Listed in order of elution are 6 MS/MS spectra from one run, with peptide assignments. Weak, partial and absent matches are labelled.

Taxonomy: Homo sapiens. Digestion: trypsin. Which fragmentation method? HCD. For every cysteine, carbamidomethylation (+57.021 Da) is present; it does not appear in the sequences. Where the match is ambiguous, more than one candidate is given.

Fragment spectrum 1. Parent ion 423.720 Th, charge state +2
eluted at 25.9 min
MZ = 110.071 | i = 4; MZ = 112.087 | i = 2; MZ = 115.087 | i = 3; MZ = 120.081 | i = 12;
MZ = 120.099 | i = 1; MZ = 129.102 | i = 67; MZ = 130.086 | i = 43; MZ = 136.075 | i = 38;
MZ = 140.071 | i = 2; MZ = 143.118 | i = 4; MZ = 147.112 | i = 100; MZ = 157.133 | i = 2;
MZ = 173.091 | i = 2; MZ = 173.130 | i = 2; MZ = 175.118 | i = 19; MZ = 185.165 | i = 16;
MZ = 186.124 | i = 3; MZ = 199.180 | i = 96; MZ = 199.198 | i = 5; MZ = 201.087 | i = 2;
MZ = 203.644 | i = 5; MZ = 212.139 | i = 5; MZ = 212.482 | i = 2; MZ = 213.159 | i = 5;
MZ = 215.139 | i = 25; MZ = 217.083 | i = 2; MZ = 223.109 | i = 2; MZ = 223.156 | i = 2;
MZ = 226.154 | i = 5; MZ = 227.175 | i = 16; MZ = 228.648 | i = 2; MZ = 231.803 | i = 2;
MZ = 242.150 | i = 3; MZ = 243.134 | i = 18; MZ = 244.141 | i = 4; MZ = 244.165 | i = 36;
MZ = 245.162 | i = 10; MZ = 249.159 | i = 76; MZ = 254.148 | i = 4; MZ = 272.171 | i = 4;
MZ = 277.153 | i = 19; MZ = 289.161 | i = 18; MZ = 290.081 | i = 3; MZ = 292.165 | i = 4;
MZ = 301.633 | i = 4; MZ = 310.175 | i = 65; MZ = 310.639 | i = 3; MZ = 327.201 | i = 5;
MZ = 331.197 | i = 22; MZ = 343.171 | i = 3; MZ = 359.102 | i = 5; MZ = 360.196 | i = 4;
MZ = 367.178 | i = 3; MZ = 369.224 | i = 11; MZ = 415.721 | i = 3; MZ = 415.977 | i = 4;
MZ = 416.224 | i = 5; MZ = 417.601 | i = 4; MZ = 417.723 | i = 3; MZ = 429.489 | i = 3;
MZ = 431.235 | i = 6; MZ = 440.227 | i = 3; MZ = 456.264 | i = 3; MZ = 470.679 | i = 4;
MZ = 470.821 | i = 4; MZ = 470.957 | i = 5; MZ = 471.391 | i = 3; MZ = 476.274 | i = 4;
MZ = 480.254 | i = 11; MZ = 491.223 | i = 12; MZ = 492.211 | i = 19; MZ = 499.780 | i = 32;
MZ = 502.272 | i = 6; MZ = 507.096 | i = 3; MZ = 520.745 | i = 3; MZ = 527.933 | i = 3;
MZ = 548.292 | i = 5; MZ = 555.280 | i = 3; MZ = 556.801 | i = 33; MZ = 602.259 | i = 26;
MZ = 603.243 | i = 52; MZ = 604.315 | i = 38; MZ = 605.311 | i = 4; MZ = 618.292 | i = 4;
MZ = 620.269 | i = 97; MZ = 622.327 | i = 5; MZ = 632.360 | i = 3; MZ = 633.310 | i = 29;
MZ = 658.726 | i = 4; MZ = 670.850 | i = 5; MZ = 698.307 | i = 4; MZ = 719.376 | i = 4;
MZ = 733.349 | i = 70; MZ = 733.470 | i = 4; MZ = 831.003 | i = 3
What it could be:
* LLQ(deam)CSPK [90%]
Modifications: deamidation on Q3 | Molecular formula: C36H63N9O12S | Monoisotopic mass: 845.4317 Da | Observed mass: 845.425 Da
Peak assignments: {"129.102": "y1-H2O", "130.086": "y1-NH3", "147.112": "y1", "199.180": "a2", "215.139": "internal LQ(deam)-CO", "226.154": "y2-H2O", "227.175": "b2", "243.134": "internal LQ(deam)", "244.165": "y2", "290.081": "internal Q(deam)C", "301.633": "y5-H2O^2", "310.639": "y5^2", "331.197": "y3", "367.178": "y6^2", "491.223": "y4", "602.259": "y5-H2O", "603.243": "y5-NH3", "620.269": "y5", "733.349": "y6"}

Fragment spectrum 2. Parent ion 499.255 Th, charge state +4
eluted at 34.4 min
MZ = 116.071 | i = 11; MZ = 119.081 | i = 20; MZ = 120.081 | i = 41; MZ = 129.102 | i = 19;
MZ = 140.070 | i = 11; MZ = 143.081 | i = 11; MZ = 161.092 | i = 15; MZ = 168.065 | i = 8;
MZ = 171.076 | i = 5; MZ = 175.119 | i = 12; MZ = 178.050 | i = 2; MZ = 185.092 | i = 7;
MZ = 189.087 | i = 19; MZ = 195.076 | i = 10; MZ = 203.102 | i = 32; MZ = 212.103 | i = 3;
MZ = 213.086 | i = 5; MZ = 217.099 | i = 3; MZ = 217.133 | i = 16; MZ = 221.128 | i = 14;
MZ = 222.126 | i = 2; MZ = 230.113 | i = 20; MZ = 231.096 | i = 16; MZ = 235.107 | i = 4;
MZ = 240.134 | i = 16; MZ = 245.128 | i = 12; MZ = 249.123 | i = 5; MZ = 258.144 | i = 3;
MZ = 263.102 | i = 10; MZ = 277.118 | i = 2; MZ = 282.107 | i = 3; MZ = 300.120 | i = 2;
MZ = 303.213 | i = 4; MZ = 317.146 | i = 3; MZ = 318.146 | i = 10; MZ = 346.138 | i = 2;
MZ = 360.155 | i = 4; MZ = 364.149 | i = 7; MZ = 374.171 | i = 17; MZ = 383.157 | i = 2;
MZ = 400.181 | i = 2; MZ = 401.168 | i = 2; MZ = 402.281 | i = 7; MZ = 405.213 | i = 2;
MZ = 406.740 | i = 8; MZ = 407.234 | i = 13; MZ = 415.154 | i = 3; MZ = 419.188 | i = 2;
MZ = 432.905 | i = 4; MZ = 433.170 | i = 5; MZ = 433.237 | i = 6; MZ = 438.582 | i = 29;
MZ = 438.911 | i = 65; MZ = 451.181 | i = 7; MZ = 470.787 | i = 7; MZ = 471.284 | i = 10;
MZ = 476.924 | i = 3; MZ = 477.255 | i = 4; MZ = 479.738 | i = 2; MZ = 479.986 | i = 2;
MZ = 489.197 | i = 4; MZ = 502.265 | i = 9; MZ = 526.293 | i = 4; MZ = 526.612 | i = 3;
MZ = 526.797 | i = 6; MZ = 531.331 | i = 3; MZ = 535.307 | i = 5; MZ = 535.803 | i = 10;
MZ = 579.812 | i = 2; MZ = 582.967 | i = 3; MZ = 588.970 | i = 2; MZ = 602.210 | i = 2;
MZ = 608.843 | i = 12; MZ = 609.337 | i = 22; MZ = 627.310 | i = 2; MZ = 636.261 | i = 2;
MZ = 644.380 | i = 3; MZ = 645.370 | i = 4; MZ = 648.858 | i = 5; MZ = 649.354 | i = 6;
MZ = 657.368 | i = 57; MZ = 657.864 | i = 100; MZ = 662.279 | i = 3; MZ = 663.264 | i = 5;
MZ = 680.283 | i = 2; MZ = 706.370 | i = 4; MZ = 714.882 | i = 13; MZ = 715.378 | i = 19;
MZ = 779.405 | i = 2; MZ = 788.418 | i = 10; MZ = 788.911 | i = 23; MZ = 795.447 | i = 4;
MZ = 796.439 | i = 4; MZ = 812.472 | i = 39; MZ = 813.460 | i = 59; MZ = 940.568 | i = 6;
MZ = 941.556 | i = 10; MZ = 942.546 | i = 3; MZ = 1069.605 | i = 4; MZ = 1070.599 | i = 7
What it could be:
* TQSTFDPFEKPANQ(deam)VKR [45%]
* TQSTFDPFEKPANQVKR picked at isotope +1 [35%]
* TQSTFDPFEKPAN(deam)QVKR [20%]
Observed mass: 1992.991 Da
Peak assignments, taking the likeliest candidate: {"120.081": "immonium F", "161.092": "internal ST-CO", "171.076": "internal ST-H2O", "175.119": "y1", "189.087": "internal ST", "212.103": "b2-H2O", "213.086": "b2-NH3", "217.133": "internal PF-CO", "221.128": "internal TF-CO", "230.113": "b2", "235.107": "internal FD-CO", "240.134": "internal EK-H2O", "245.128": "internal PF", "249.123": "internal TF", "258.144": "internal EK", "263.102": "internal FD", "277.118": "internal FE", "300.120": "b3-NH3", "303.213": "y2", "317.146": "b3", "346.138": "internal TFD-H2O", "360.155": "internal FDP", "364.149": "internal TFD", "374.171": "internal PFE", "400.181": "b4-H2O", "401.168": "b4-NH3", "402.281": "y3", "405.213": "internal FEK", "407.234": "y7^2", "438.911": "y11^3", "451.181": "internal STFD", "471.284": "y8^2", "477.255": "y12^3", "489.197": "internal DPFE", "502.265": "internal PFEK", "526.797": "y9-H2O^2", "531.331": "y4", "535.803": "y9^2", "588.970": "y15^3", "609.337": "y10^2", "645.370": "y5", "648.858": "y11-H2O^2", "649.354": "y11-NH3^2", "657.864": "y11^2", "662.279": "b6-H2O", "663.264": "b6-NH3", "706.370": "y12-H2O^2", "715.378": "y12^2", "788.911": "y13^2", "796.439": "y7-NH3", "813.460": "y7", "941.556": "y8", "1070.599": "y9"}

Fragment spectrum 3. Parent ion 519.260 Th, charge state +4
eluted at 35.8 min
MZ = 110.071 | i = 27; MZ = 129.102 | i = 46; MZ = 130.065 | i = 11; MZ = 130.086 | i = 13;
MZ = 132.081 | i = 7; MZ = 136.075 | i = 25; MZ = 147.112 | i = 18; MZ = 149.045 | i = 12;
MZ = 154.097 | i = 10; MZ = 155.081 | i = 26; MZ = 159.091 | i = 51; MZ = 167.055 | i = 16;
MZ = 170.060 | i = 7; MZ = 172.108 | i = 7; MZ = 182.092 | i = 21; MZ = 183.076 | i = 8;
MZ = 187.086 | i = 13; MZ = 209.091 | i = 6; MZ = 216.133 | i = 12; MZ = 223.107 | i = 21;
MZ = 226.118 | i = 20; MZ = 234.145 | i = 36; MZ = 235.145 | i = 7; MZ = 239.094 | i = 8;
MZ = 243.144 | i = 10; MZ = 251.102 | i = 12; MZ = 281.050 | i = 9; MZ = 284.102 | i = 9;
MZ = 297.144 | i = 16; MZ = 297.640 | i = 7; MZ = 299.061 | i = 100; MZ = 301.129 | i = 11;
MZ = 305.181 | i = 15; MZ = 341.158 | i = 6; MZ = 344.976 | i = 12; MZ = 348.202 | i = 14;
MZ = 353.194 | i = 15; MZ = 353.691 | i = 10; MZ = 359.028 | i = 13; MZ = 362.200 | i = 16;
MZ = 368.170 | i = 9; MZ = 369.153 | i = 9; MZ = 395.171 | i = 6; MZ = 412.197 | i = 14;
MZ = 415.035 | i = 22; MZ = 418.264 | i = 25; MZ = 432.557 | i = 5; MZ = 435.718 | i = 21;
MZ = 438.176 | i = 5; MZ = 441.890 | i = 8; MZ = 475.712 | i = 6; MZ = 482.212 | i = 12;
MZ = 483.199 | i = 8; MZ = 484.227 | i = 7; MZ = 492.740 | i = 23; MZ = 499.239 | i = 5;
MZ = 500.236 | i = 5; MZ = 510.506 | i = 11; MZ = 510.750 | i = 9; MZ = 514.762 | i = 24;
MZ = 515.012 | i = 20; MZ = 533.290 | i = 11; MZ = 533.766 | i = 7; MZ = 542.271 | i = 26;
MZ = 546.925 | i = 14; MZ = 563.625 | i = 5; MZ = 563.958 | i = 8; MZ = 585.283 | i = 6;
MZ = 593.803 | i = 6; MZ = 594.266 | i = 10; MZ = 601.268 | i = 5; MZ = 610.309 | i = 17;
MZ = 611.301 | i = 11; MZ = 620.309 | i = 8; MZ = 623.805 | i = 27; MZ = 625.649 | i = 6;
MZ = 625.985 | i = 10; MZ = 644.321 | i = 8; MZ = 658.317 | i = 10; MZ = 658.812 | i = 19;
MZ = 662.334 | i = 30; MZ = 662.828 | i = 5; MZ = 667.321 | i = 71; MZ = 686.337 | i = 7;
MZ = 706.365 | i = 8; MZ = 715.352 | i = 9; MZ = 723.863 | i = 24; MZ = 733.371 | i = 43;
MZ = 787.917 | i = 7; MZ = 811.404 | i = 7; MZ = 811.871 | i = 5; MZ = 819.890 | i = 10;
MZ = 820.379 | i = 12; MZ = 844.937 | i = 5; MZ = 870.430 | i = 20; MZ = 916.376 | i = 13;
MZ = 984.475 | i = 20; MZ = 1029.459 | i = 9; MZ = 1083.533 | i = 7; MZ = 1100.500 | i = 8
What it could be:
* QAWNKLSYVNHAEDLASK [90%]
Modifications: none | Molecular formula: C92H140N26O29 | Monoisotopic mass: 2073.0280 Da | Observed mass: 2073.011 Da
Peak assignments: {"110.071": "immonium H", "129.102": "y1-H2O", "130.086": "y1-NH3", "136.075": "immonium Y", "147.112": "y1", "159.091": "immonium W", "172.108": "a2", "182.092": "b2-H2O", "183.076": "b2-NH3", "216.133": "y2-H2O", "223.107": "internal SY-CO", "234.145": "y2", "243.144": "internal NK", "251.102": "internal SY", "301.129": "internal WN", "305.181": "y3", "362.200": "b6-H2O^2", "368.170": "b3-H2O", "369.153": "b3-NH3", "418.264": "y4", "435.718": "y8^2", "482.212": "b4-H2O", "483.199": "b4-NH3", "484.227": "y9-NH3^2", "492.740": "y9^2", "514.762": "parent-H2O^4", "515.012": "parent-NH3^4", "533.290": "y5", "533.766": "y10-NH3^2", "542.271": "y10^2", "563.625": "y15^3", "563.958": "y15^3 iso1", "593.803": "b10-H2O^2", "610.309": "b5-H2O", "623.805": "y11^2", "625.649": "y16^3", "625.985": "y16^3 iso1", "644.321": "y6-H2O", "658.317": "y12-H2O^2", "658.812": "y12-NH3^2", "662.334": "y6", "662.828": "b11-NH3^2", "667.321": "y12^2", "723.863": "y13^2", "733.371": "y7", "787.917": "y14^2", "811.404": "b7-NH3", "819.890": "b14-H2O^2", "820.379": "b14-NH3^2", "844.937": "y15^2", "870.430": "y8", "984.475": "y9", "1083.533": "y10"}

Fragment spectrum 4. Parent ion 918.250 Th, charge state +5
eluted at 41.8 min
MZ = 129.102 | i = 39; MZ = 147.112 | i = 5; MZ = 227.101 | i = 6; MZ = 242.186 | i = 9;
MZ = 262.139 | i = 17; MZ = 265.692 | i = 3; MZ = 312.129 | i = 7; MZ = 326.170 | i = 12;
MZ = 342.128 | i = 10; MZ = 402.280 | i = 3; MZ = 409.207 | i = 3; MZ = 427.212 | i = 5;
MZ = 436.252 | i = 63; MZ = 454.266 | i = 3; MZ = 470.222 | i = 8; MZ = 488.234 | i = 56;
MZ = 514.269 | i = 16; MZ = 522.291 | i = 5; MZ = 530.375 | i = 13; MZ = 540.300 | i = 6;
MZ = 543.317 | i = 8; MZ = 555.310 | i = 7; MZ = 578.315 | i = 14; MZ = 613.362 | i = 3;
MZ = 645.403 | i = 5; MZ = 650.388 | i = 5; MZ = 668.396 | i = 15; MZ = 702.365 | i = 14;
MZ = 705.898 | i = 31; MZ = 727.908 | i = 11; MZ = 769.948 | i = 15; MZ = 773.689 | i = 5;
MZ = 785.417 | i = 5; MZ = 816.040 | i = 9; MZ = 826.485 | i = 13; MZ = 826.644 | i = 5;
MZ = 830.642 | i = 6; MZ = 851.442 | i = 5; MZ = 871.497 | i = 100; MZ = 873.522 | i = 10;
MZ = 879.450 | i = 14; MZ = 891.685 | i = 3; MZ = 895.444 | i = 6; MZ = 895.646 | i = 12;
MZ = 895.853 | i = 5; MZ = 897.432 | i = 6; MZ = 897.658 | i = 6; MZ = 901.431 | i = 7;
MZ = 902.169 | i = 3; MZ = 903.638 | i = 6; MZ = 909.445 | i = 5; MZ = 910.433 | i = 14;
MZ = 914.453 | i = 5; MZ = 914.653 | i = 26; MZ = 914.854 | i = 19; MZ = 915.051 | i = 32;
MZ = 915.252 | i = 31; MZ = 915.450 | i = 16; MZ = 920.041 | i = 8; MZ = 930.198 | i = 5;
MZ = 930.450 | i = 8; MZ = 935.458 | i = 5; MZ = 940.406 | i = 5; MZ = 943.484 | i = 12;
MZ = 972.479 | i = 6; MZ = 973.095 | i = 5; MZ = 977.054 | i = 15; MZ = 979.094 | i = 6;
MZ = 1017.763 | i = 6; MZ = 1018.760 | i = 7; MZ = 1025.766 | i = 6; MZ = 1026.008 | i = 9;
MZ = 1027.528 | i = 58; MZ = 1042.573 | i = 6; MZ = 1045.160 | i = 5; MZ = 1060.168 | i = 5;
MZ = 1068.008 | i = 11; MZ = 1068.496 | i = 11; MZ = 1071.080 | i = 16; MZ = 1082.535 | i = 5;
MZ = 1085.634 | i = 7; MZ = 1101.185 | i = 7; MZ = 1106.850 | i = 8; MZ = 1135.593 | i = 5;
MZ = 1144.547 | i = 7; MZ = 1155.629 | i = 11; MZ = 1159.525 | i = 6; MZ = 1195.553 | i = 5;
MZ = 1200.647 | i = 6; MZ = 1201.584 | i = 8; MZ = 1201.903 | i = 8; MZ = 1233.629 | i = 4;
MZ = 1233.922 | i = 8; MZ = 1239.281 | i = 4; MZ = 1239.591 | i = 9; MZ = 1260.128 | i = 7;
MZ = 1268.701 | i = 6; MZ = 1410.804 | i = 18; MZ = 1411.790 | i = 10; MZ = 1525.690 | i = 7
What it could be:
* KDDTTFDEICVTKM(ox)STRNCQGMDSVIKPLDTIPEDKKVR [85%]
* something else [15%]
Modifications: oxidation on M14 | Molecular formula: C191H320N54O68S4 | Monoisotopic mass: 4586.2125 Da | Observed mass: 4586.214 Da
Peak assignments: {"227.101": "b2-NH3", "265.692": "y4^2", "326.170": "internal PLD", "342.128": "b3-NH3", "402.280": "y3", "436.252": "y7^2", "454.266": "internal KPLD", "470.222": "internal PEDK", "530.375": "y4", "540.300": "internal PLDTI", "543.317": "y9^2", "613.362": "y16^3", "645.403": "y5", "705.898": "y12^2", "769.948": "y13^2", "826.485": "y14^2", "871.497": "y7", "914.653": "parent-H2O^5", "914.854": "parent-NH3^5", "915.051": "parent-NH3^5 iso1", "915.252": "parent-NH3^5 iso2", "915.450": "parent-NH3^5 iso3", "977.054": "y17^2", "1042.573": "y18^2", "1071.080": "y19^2", "1085.634": "y9", "1200.647": "y10", "1201.903": "b31^3", "1239.591": "b32^3", "1410.804": "y12"}

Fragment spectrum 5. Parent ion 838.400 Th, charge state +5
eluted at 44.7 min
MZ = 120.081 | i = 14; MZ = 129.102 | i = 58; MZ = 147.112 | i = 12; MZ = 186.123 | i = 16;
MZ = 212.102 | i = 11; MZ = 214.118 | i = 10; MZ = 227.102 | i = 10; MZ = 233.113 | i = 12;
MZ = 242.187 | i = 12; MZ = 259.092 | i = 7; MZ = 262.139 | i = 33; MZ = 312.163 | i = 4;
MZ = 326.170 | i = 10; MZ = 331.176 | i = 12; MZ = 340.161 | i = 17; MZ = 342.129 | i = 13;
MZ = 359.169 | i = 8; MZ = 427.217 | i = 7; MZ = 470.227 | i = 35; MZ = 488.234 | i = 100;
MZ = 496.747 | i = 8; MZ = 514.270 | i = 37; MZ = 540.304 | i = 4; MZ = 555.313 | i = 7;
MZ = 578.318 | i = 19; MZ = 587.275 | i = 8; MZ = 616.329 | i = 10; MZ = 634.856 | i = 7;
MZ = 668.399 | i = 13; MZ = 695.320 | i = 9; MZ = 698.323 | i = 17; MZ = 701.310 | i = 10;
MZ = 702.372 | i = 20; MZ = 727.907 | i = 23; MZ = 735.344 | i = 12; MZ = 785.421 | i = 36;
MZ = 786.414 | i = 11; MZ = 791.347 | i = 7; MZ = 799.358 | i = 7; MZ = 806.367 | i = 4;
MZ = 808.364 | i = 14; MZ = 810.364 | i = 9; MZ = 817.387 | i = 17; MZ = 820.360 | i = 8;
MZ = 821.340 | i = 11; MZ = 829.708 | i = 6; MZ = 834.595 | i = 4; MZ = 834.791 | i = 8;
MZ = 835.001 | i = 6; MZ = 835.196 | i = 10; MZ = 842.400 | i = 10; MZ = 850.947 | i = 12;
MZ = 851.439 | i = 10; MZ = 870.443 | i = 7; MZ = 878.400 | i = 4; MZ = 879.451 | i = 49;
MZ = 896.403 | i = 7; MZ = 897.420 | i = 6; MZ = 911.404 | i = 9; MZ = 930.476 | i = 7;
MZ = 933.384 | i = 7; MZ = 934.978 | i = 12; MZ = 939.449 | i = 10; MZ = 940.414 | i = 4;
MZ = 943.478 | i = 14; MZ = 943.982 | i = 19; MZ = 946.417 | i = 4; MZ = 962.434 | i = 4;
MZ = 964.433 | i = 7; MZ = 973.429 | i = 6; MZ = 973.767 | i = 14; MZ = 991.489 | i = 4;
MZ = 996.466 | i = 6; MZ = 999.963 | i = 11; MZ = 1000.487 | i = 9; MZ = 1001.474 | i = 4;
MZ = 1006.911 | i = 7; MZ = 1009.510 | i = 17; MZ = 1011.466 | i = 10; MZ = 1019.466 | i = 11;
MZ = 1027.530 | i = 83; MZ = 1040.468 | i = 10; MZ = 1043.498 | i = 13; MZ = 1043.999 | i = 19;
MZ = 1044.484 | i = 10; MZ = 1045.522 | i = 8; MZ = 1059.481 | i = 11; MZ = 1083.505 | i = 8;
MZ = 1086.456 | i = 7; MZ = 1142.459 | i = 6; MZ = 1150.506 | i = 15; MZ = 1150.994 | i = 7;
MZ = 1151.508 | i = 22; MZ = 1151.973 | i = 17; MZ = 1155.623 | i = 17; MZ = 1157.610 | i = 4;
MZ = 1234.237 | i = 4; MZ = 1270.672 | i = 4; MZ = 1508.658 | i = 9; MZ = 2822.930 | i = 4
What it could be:
* KDDTTFDEICVTKMSTRNCQGMDSVIKPLDTIPEDK [90%]
Modifications: only the fixed ones | Molecular formula: C174H287N47O64S4 | Monoisotopic mass: 4186.9531 Da | Observed mass: 4186.964 Da
Peak assignments: {"120.081": "immonium F", "129.102": "y1-H2O", "147.112": "y1", "227.102": "b2-NH3", "242.187": "internal IK", "262.139": "y2", "326.170": "internal PLD", "342.129": "b3-NH3", "427.217": "internal PLDT", "470.227": "y4-H2O", "488.234": "y4", "514.270": "y9^2", "540.304": "internal PLDTI", "578.318": "y10^2", "634.856": "y11^2", "702.372": "y6", "727.907": "y13^2", "785.421": "y14^2", "817.387": "y7", "834.791": "parent-H2O^5", "850.947": "y15^2", "870.443": "y16-H2O^2", "879.451": "y16^2", "930.476": "y8", "943.478": "y17^2", "943.982": "y17^2 iso1", "1009.510": "y9-H2O", "1027.530": "y9", "1155.623": "y10", "1234.237": "b32^3", "1508.658": "b26-NH3^2"}

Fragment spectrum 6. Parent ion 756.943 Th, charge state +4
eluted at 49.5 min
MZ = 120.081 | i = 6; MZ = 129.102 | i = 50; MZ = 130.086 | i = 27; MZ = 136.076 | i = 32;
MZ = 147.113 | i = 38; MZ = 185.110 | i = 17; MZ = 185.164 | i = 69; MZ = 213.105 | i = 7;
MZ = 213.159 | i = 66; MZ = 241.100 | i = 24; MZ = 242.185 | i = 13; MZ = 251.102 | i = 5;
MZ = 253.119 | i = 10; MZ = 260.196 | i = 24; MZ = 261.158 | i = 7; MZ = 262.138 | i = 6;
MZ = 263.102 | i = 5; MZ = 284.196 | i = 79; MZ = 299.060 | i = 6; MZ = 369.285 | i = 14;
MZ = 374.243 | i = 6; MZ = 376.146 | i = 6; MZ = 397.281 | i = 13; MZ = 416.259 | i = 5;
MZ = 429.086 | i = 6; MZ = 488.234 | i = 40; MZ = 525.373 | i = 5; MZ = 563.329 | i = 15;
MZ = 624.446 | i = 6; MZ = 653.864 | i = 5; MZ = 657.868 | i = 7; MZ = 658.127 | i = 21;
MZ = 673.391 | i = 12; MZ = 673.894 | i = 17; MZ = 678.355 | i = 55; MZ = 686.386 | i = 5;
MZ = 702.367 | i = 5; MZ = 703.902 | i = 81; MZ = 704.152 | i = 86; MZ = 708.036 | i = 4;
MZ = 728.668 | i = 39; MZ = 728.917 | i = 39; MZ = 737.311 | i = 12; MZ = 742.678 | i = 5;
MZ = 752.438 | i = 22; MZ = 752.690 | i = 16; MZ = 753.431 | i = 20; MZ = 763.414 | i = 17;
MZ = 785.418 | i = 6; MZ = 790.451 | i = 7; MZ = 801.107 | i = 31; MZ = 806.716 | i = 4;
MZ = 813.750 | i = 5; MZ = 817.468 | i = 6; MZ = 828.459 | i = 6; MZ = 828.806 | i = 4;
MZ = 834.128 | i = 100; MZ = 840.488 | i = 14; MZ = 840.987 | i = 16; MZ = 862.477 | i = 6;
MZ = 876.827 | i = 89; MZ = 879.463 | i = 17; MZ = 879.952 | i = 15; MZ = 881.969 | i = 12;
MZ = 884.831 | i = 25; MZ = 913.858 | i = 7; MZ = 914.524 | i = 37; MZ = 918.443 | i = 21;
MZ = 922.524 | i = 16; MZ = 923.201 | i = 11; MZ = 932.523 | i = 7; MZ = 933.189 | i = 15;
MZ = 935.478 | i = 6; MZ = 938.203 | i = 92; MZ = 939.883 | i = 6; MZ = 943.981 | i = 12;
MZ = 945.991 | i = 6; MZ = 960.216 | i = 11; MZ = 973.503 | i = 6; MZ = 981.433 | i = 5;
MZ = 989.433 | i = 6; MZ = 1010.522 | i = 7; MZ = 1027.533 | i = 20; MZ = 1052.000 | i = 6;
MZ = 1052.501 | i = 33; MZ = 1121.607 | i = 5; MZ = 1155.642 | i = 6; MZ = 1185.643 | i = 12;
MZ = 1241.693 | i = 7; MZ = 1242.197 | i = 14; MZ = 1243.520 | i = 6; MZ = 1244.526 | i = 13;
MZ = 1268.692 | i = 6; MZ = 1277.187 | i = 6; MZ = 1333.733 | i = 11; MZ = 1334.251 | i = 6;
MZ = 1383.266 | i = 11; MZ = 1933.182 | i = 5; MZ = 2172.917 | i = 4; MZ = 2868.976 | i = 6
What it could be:
* LVALKVIRLQEEEGTPFTAIREASLLK [90%]
Modifications: none | Molecular formula: C137H234N36O40 | Monoisotopic mass: 3023.7383 Da | Observed mass: 3023.743 Da
Peak assignments: {"120.081": "immonium F", "129.102": "y1-H2O", "130.086": "y1-NH3", "147.113": "y1", "185.164": "a2", "213.159": "b2", "242.185": "y2-H2O", "260.196": "y2", "284.196": "b3", "369.285": "a4", "397.281": "b4", "525.373": "b5", "624.446": "b6", "673.391": "y12^2", "673.894": "y12^2 iso1", "703.902": "y25^4", "704.152": "y25^4 iso1", "728.668": "y26^4", "728.917": "y26^4 iso1", "752.438": "y14^2", "752.690": "parent-NH3^4", "763.414": "y20^3", "801.107": "y21^3", "834.128": "y22^3", "840.488": "b15^2", "840.987": "b15^2 iso1", "876.827": "y23^3", "884.831": "b24^3", "914.524": "y24^3", "922.524": "b25^3", "938.203": "y25^3", "945.991": "y17^2", "960.216": "b26^3", "1241.693": "y22-H2O^2", "1242.197": "y22-H2O^2 iso1", "1383.266": "b25^2"}